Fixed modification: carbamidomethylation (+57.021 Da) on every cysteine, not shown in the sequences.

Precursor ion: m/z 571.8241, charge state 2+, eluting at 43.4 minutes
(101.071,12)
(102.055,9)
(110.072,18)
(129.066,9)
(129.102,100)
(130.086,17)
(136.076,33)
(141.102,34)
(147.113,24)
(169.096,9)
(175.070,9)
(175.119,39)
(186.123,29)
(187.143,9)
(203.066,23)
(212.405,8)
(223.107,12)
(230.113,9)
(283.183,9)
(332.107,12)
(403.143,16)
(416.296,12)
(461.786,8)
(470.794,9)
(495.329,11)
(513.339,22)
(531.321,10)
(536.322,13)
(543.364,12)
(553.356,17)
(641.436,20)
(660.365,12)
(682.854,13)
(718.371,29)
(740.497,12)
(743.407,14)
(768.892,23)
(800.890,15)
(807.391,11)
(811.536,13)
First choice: SDEAVKPLGVK [99%]
PTMs: none | Theoretical neutral mass: 1141.6343 Da | Intensity explained: 41% | Bond coverage: 6 of 10 | From protein: Fatty acid synthase (Fasn, P19096) | Protein positions: 523-533 | Residues the ladder does not order: S1-D2, P7-V10
Peak assignments: y1-H2O (129.102), y1 (147.113), b2 (203.066), y5 (513.339), y6 (641.436), y1-NH3 (130.086), b4 (403.143), y8 (811.536), b3 (332.107), y7 (740.497), immonium E (102.055), a2 (175.070), y9^2 (470.794), y9-H2O^2 (461.786)

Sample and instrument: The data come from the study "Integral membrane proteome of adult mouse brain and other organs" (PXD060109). Organism of origin: Mus musculus. Conditions of this sample: genotype: wild type; material: heart; extract: integral membrane fraction (carbonate-extracted); time: adult. Proteolysis was carried out with trypsin.